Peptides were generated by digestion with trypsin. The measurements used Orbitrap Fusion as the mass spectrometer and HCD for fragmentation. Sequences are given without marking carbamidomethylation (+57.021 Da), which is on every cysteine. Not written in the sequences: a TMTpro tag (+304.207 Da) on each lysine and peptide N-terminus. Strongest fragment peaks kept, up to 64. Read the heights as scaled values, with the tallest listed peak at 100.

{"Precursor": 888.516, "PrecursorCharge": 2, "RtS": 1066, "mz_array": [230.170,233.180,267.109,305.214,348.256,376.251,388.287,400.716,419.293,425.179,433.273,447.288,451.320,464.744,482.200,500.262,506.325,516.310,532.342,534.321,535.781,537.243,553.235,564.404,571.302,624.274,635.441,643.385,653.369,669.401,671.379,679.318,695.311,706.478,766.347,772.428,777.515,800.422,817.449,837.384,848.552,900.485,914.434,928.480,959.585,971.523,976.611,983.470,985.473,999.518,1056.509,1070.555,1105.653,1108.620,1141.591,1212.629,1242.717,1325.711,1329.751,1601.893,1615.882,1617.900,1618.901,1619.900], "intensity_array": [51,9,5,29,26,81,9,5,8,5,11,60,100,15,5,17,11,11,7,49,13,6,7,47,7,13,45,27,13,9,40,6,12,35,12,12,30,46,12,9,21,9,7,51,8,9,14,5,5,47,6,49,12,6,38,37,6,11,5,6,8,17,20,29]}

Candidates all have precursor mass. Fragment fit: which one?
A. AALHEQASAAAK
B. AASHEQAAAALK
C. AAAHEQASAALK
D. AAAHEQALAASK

B: AASHEQAAAALK. How many b and y ions match? 5 for A, 25 for B, 13 for C and 5 for D.

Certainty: 0.99
Peak assignments: 451.320 [y1]; 564.404 [y2]; 635.441 [y3]; 706.478 [y4]; 777.515 [y5]; 848.552 [y6]; 976.611 [y7]; 1105.653 [y8]; 1242.717 [y9]; 1329.751 [y10]; 376.251 [b1]; 447.288 [b2]; 534.321 [b3]; 671.379 [b4]; 800.422 [b5]; 928.480 [b6]; 464.744 [b6++]; 999.518 [b7]; 500.262 [b7++]; 1070.555 [b8]; 535.781 [b8++]; 1141.591 [b9]; 571.302 [b9++]; 1212.629 [b10]; 1325.711 [b11]; 959.585 [y7-NH3]; 516.310 [b3-H2O]; 653.369 [b4-H2O]; 348.256 [a1]; 419.293 [a2]; 506.325 [a3]; 643.385 [a4]; 772.428 [a5]; 900.485 [a6]; 971.523 [a7]; 267.109 [int HE]; 425.179 [int ASHE]; 482.200 [int SHEQ]; 305.214 [tag ion]